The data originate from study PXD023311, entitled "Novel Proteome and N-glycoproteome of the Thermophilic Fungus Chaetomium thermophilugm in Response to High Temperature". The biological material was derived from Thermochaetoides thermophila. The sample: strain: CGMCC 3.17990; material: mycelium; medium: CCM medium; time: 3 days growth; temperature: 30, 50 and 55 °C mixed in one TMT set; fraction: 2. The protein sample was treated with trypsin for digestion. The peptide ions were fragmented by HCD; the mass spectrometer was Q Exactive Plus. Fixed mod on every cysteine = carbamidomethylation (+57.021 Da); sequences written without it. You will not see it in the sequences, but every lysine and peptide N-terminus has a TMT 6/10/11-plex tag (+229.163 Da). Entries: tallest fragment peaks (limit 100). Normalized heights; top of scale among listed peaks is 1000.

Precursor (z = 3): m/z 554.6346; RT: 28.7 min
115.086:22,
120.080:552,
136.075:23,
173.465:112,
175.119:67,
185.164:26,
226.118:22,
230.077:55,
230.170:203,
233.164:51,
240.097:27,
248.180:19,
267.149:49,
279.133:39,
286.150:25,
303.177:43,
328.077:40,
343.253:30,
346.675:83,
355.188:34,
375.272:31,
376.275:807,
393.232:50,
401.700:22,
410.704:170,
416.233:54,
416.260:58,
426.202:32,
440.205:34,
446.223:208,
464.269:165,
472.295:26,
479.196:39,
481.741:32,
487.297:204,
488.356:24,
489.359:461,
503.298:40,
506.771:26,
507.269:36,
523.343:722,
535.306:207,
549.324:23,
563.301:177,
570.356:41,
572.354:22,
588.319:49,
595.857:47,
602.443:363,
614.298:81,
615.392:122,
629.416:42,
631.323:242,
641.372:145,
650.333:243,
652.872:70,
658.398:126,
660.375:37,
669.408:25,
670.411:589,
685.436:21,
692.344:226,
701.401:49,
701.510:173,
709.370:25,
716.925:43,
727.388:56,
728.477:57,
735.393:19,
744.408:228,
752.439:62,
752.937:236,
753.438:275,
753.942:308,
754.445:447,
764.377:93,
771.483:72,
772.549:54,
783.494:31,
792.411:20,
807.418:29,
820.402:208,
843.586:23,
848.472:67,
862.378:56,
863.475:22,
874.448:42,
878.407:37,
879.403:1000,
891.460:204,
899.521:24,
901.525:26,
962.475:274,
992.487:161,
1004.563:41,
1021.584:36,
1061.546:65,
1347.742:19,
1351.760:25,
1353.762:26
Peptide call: YAADNDLFFK
Confidence in the match: very high, 99%
PTMs: only the fixed ones | Calculated monoisotopic mass: 1660.8867 Da | Protein match: Peroxidase (CTHT_0054130, G0SBM7) | Order not shown by the fragments: none
What each peak is: 376.275 (y1 +K), 523.343 (y2 +F), 670.411 (y3 +F), 783.494 (y4 +L), 393.232 (b1 +Y), 464.269 (b2 +A), 535.306 (b3 +A), 650.333 (b4 +D), 764.377 (b5 +N), 879.403 (b6 +D), 992.487 (b7 +L), 862.378 (b6-NH3), 120.080 (immonium F), 136.075 (immonium Y), 230.170 (intact tag)